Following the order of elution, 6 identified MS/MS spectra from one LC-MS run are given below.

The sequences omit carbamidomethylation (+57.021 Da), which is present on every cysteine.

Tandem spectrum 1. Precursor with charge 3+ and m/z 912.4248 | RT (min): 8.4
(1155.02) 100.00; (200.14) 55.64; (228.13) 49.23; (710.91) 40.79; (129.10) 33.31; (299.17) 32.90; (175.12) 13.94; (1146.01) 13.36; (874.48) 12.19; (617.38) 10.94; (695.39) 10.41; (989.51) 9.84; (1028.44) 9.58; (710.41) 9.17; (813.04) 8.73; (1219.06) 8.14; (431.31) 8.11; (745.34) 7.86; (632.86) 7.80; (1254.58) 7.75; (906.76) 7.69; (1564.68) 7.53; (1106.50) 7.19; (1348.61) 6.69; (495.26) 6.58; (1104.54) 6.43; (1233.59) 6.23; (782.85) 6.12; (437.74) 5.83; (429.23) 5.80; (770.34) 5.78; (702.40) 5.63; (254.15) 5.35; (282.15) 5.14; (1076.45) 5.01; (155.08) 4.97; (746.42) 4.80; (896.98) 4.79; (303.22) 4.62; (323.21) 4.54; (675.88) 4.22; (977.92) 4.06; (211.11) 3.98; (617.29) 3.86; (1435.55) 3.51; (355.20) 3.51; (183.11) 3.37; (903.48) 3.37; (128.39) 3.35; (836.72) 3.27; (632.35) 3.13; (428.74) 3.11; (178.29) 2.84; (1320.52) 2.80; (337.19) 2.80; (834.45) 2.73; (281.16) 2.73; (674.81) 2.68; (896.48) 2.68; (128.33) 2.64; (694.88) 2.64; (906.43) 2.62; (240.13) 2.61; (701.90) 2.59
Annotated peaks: 155.08 = internal PG, 175.12 = y1+, 200.14 = a2+, 211.11 = b2-NH3+, 228.13 = b2+, 254.15 = b5-NH3++, 281.16 = b3-H2O+, 282.15 = b3-NH3+, 299.17 = b3+, 303.22 = y2+, 355.20 = internal PGVT, 428.74 = y7-H2O++, 429.23 = y7-NH3++, 431.31 = y3+, 437.74 = y7++, 495.26 = y8++, 617.29 = y10++, 617.38 = y5+, 674.81 = y11++, 746.42 = y6+, 782.85 = y13++, 813.04 = y22+++, 836.72 = y23+++, 874.48 = y7+, 906.43 = precursor-H2O+++, 906.76 = precursor-NH3+++, 977.92 = y17++, 989.51 = y8+, 1028.44 = y18++, 1104.54 = y9+, 1106.50 = y20++, 1146.01 = y21-H2O++, 1155.02 = y21++, 1219.06 = y22++, 1233.59 = y10+, 1254.58 = y23++, 1348.61 = y11+, 1564.68 = y13+
Peptide call: NLAKPGVTSTSDSEDEDDQEGEKKR
Match confidence: near certain, 99%
Elemental formula: C109H179N33O49

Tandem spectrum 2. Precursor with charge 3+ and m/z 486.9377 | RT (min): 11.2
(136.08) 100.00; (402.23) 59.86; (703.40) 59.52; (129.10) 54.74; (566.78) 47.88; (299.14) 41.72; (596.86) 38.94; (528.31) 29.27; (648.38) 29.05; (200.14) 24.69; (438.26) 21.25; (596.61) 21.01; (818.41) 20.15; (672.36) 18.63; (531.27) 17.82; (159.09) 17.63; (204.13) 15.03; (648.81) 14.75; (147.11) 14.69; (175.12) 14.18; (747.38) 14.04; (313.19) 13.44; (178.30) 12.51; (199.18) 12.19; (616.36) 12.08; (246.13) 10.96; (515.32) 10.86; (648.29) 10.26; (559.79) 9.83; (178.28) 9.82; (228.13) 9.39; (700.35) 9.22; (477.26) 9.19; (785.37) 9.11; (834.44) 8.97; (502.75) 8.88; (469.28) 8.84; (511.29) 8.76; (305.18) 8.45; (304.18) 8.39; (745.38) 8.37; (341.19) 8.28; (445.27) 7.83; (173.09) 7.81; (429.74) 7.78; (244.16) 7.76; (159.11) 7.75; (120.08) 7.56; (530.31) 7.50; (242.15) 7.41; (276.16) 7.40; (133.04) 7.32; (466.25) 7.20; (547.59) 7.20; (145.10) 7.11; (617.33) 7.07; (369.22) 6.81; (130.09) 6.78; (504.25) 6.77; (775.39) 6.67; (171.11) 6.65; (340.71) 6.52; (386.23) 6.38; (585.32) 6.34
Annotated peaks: 129.10 = y1-H2O+, 130.09 = y1-NH3+, 147.11 = y1+, 200.14 = y2-H2O+, 304.18 = b6-H2O++, 305.18 = y3+, 313.19 = b6++, 402.23 = y4+, 466.25 = y9++, 511.29 = b5-NH3+, 515.32 = y5+, 528.31 = b5+, 616.36 = y6+, 703.40 = y7+, 834.44 = y8+
Peptide call: LKASQPMSTLPSAK
Match confidence: near certain, 99%
Elemental formula: C63H111N17O20S

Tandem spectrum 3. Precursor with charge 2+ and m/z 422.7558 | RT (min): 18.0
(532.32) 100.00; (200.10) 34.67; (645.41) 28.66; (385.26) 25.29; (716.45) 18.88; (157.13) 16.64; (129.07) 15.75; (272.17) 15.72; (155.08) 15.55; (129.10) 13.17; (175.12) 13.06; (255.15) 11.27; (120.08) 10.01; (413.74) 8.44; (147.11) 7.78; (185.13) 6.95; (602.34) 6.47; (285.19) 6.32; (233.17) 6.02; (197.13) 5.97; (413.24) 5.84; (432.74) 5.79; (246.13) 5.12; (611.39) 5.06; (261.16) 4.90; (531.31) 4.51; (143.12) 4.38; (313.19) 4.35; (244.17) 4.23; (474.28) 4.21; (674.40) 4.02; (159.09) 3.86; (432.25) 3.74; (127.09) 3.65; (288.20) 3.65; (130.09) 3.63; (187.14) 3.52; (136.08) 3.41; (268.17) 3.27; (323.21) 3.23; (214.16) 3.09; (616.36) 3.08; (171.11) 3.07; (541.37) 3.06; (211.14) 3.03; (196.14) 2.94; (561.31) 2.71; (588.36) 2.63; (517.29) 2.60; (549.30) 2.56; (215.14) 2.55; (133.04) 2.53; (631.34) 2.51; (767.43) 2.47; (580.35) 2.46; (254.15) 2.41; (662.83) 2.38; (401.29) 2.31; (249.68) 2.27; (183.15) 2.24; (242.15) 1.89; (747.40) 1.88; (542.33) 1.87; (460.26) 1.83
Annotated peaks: 120.08 = immonium F, 129.07 = b2+, 157.13 = internal AL-CO, 175.12 = y1+, 183.15 = internal LP-CO, 185.13 = internal AL, 200.10 = b3+, 211.14 = internal LP, 233.17 = internal LF-CO, 255.15 = y2-NH3+, 261.16 = internal LF, 272.17 = y2+, 285.19 = a4+, 313.19 = b4+, 323.21 = y5++, 385.26 = y3+, 532.32 = y4+, 645.41 = y5+, 716.45 = y6+
Peptide call: GAALFLPR
Match confidence: near certain, 99%
Elemental formula: C40H65N11O9

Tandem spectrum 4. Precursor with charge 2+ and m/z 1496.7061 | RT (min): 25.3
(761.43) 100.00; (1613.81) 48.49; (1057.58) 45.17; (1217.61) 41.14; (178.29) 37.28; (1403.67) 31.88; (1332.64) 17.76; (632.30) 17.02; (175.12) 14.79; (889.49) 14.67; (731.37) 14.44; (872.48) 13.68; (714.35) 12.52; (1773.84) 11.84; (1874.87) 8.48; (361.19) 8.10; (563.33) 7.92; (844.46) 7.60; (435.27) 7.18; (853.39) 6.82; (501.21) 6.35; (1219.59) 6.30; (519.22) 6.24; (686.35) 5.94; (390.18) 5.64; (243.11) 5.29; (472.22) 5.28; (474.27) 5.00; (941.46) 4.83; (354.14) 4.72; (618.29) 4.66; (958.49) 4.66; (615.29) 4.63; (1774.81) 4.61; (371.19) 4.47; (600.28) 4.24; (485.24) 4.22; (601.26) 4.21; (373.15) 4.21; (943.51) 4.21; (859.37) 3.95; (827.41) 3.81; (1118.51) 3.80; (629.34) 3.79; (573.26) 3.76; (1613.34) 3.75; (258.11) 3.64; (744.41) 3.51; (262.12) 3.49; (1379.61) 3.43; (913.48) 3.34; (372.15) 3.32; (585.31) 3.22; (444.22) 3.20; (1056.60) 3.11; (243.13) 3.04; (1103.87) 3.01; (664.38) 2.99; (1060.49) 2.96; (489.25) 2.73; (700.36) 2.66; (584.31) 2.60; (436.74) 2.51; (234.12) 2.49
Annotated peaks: 175.12 = y1+, 234.12 = internal NF-CO, 243.11 = internal QN, 243.13 = b2+, 258.11 = internal EQ, 262.12 = internal NF, 354.14 = internal EQN-H2O, 361.19 = internal NFV, 371.19 = b3+, 372.15 = internal EQN, 390.18 = internal QNF, 435.27 = y3+, 472.22 = internal TCPI, 474.27 = internal NFVL, 485.24 = b4+, 489.25 = internal QNFV, 519.22 = internal EQNF, 563.33 = y5+, 632.30 = b5+, 664.38 = y6+, 714.35 = b6-NH3+, 731.37 = b6+, 761.43 = y7+, 844.46 = b7+, 889.49 = y8+, 941.46 = b8-NH3+, 1057.58 = y10+, 1217.61 = y11+, 1219.59 = b10+, 1332.64 = y12+, 1379.61 = b11+, 1403.67 = y13+, 1613.81 = y15+, 1773.84 = y16+
Peptide call: IEQNFVLNCTCPIADCPAQPTGAFIR
Match confidence: near certain, 99%
Elemental formula: C129H202N36O40S3

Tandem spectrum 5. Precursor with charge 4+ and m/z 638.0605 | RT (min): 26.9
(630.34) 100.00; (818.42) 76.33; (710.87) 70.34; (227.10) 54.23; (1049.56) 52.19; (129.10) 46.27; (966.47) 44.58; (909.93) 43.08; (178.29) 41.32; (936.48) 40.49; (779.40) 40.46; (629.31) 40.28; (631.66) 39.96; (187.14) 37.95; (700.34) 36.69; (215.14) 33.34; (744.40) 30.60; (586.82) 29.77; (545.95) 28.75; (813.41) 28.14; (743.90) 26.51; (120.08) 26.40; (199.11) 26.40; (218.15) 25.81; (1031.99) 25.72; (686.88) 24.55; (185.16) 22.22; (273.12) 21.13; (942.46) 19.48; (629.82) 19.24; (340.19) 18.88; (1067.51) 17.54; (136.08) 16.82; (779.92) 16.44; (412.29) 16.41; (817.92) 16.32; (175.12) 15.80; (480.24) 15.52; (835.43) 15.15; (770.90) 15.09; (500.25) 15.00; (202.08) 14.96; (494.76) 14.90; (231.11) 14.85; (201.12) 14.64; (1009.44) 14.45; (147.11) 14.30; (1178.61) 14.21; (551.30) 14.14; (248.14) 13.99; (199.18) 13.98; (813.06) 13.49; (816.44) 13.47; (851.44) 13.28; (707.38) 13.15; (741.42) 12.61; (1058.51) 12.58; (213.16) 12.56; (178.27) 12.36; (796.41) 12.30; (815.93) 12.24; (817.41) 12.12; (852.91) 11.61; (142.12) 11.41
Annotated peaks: 120.08 = immonium F, 175.12 = y1+, 187.14 = a2+, 215.14 = b2+, 273.12 = internal SNA, 500.25 = y4+, 700.34 = y6+, 852.91 = y14++, 909.93 = y15++, 942.46 = y8+, 966.47 = y16++, 1031.99 = y17++, 1058.51 = y18-H2O++, 1067.51 = y18++
Peptide call: ITSNAMINACRDFLELAETHSR
Match confidence: near certain, 99%
Elemental formula: C106H173N33O36S2

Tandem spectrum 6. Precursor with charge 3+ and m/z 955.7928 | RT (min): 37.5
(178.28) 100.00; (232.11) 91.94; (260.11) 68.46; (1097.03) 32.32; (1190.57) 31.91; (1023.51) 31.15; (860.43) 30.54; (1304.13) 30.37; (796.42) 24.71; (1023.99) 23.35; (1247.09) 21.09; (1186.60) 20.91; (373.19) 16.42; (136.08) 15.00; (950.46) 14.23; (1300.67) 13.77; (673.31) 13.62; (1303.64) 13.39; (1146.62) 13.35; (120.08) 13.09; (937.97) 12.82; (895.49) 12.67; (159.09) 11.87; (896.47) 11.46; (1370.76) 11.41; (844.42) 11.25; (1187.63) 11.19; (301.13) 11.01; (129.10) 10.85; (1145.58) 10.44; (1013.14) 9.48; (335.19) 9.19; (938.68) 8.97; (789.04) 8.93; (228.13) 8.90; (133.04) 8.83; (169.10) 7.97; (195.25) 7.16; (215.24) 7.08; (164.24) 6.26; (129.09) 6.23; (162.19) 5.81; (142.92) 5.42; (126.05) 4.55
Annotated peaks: 120.08 = immonium F, 129.10 = y1-H2O+, 133.04 = a1+, 136.08 = immonium Y, 159.09 = immonium W, 228.13 = internal LN, 232.11 = a2+, 260.11 = b2+, 335.19 = y3+, 373.19 = b3+, 673.31 = b5+, 796.42 = y7+, 844.42 = y15++, 895.49 = y8+, 1097.03 = y19++, 1186.60 = y10+, 1247.09 = y21++, 1303.64 = y22++, 1304.13 = y22++ isotope
Peptide call: CVLNWFGDWSTEALYQVGKEFTSK
Match confidence: very likely, 90%
Elemental formula: C132H189N31O39S

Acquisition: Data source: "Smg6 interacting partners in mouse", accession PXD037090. The specimen is from Mus musculus. Sample details: material: chromatoid body from testis; genotype: control (Smg6 floxed, Ngn3-Cre negative); extract: DDX4 immunoprecipitation (chromatoid body isolation). The peptides come from proteins digested with trypsin. Spectra were acquired by HCD fragmentation; the instrument was LTQ Orbitrap Elite.